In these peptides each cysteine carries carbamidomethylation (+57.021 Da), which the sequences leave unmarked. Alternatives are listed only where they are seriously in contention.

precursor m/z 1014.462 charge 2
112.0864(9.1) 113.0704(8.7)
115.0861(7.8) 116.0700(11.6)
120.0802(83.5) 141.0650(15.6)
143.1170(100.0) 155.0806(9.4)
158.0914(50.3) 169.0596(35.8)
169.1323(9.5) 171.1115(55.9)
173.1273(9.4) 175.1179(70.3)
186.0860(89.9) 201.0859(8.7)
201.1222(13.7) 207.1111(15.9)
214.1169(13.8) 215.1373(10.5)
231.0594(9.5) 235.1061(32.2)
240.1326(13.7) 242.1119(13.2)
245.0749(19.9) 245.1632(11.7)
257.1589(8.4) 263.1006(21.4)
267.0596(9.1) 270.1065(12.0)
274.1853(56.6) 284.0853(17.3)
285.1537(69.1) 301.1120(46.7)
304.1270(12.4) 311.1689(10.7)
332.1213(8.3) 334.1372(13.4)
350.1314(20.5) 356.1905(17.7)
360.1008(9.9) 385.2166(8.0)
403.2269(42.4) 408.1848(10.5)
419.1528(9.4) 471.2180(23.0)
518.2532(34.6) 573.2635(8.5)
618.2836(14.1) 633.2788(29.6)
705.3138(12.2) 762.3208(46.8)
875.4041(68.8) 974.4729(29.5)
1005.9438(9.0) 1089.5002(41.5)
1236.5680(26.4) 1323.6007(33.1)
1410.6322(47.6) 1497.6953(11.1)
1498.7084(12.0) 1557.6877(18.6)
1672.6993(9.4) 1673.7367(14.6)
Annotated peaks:
- 175.1179: y1
- 274.1853: y2
- 403.2269: y3
- 518.2532: y4
- 633.2788: y5
- 762.3208: y6
- 875.4041: y7
- 974.4729: y8
- 1089.5002: y9
- 1236.5680: y10
- 1323.6007: y11
- 1410.6322: y12
- 1557.6877: y13
- 171.1115: b2
- 285.1537: b3
- 356.1905: b4
- 471.2180: b5
- 618.2836: b6
- 705.3138: b7
- 158.0914: y1-NH3
- 385.2166: y3-H2O
- 143.1170: a2
- 257.1589: a3
- 1005.9438: p-NH3++
- 186.0860: int. NA
- 207.1111: int. FS-CO
- 214.1169: int. VN
- 231.0594: int. DD
- 235.1061: int. FS
- 245.0749: int. ED
- 263.1006: int. DF
- 301.1120: int. NAD
- 332.1213: int. DFS-H2O
- 334.1372: int. ADF
- 350.1314: int. DFS
- 360.1008: int. EDD
- 112.0864: immonium R-NH3
- 120.0802: immonium F
Match: AVNADFSSFDVLEDDEVR (high)
PTMs: none | Matched intensity: 81% | Backbone bonds with an ion: 16 of 17 | Protein match: BMA-GLRX-3 (bma-glrx-3, A0A0H5S9R9) | Taxon: Brugia malayi

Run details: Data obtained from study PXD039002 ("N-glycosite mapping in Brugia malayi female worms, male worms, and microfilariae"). Taxon: Brugia malayi. Recorded for this sample: material: microfilariae; time: microfilariae; treatment: PNGase F deglycosylation in 18O water; extract: total tryptic peptides (no enrichment). Digestion was done with trypsin. These are HCD spectra acquired on Q Exactive.